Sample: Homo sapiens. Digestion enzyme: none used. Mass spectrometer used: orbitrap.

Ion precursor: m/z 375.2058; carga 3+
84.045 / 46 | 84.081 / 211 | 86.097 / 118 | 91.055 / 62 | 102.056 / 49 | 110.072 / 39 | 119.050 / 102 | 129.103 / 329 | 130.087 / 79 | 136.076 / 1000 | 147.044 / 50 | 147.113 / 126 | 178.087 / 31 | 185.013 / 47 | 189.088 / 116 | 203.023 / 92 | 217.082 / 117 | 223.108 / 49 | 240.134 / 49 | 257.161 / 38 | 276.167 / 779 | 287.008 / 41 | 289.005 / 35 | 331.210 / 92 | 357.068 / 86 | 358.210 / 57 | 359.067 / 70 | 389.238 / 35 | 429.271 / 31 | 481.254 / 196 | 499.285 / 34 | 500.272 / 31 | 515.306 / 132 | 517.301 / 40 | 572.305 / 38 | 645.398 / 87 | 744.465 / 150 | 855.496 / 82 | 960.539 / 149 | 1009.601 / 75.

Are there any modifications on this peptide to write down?
Negative.

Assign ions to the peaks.
84.045 -> imm. E-H2O | 84.081 -> imm. K-NH3 | 86.097 -> imm. L/I | 102.056 -> imm. E | 129.103 -> y1-H2O | 130.087 -> y1-NH3 | 136.076 -> imm. Y | 147.113 -> y1 | 223.108 -> a2 | 389.238 -> y3 | 499.285 -> y4-H2O | 500.272 -> y4-NH3 | 517.301 -> y4 | 645.398 -> y5 | 744.465 -> y6 | 855.496 -> y7-H2O | 960.539 -> y8

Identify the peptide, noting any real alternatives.
YSEVKQIEK
Probability: 99%
Next best: none in contention